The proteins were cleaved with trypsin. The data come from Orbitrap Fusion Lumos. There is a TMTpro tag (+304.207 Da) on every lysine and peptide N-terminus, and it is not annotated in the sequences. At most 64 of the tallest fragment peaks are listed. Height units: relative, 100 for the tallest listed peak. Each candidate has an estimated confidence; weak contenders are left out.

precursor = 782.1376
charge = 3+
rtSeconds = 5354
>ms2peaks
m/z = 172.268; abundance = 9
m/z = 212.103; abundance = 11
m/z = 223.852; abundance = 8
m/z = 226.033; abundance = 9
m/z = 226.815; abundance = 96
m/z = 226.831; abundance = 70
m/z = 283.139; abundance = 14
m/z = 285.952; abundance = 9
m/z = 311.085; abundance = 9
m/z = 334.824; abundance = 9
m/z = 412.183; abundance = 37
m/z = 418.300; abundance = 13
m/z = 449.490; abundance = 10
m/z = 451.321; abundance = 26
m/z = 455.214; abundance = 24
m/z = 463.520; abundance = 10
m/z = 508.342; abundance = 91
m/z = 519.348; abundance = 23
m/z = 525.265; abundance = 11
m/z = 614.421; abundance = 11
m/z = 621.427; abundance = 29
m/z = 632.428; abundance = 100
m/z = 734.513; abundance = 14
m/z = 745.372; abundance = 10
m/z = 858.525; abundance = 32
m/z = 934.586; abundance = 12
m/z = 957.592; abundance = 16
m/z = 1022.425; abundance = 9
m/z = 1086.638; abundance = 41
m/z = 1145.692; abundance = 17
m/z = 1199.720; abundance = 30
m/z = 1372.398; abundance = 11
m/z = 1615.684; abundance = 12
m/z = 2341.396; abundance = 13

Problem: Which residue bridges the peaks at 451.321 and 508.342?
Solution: Difference 57.021, in line with glycine (G) (residue mass 57.021).

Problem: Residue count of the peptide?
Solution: 16 amino acid residues.

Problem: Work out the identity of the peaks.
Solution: 632.428 is b3, 508.342 is y2, 1086.638 is b7, 412.183 is internal-PNAE, 858.525 is b5, 1199.720 is b8, 621.427 is y3, 451.321 is y1, 455.214 is internal-PEVE, 519.348 is b2, 1145.692 is y8, 957.592 is b6, 734.513 is y4, 283.139 is internal-PNA, 418.300 is b1, 934.586 is y6, 212.103 is internal-PN, 525.265 is internal-PNAEL, 614.421 is b3-H2O

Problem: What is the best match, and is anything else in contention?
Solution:
* LTIPEVELPNAELLGK, probability 99%

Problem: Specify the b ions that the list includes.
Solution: b1, b2, b3, b5, b6, b7 and b8.

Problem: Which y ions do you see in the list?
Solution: y1, y2, y3, y4, y6 and y8.

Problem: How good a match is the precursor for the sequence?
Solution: Theory gives m/z 782.1376; the error is then 0.0 ppm.

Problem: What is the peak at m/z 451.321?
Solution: m/z 451.321 represents y1, namely the last residue (K), charge 1+.